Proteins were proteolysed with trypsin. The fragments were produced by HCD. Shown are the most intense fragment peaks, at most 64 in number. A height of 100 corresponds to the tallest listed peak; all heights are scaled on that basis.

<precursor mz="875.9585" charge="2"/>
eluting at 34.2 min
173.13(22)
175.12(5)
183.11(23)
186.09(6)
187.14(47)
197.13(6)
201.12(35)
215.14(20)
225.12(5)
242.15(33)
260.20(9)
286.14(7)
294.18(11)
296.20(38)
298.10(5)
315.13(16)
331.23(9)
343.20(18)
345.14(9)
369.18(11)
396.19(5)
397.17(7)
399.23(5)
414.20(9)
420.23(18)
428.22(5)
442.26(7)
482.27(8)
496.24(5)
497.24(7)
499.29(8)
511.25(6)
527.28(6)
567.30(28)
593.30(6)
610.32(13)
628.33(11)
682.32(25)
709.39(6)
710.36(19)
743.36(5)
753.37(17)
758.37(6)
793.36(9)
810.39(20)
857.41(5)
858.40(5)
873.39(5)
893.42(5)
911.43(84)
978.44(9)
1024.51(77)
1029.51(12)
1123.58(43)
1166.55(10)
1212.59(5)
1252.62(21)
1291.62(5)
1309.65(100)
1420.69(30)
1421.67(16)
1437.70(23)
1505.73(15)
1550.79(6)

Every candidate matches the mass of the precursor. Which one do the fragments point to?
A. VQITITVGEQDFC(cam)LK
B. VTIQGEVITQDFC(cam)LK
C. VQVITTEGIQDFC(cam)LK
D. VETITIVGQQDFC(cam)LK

VTIQGEVITQDFC(cam)LK, candidate B. Matched b and y ions stand at 7 for A, 16 for B, 5 for C and 5 for D.

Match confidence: secure, 99%
Assignments:
mz,ion
260.20,y2
420.23,y3
567.30,y4
682.32,y5
810.39,y6
911.43,y7
1024.51,y8
1123.58,y9
1252.62,y10
1309.65,y11
1437.70,y12
1550.79,y13
201.12,b2
442.26,b4
499.29,b5
628.33,b6
793.36,y6-NH3
893.42,y7-H2O
1420.69,y12-NH3
710.36,y12-H2O++
183.11,b2-H2O
296.20,b3-H2O
482.27,b5-NH3
610.32,b6-H2O
709.39,b7-H2O
173.13,a2
186.09,internal-QG
187.14,internal-TI-CO
197.13,internal-TI-H2O
215.14,internal-TI
242.15,internal-IQ
286.14,internal-GEV
315.13,internal-QGE
343.20,internal-TIQ
345.14,internal-TQD
399.23,internal-GEVI
414.20,internal-QGEV
428.22,internal-IQGE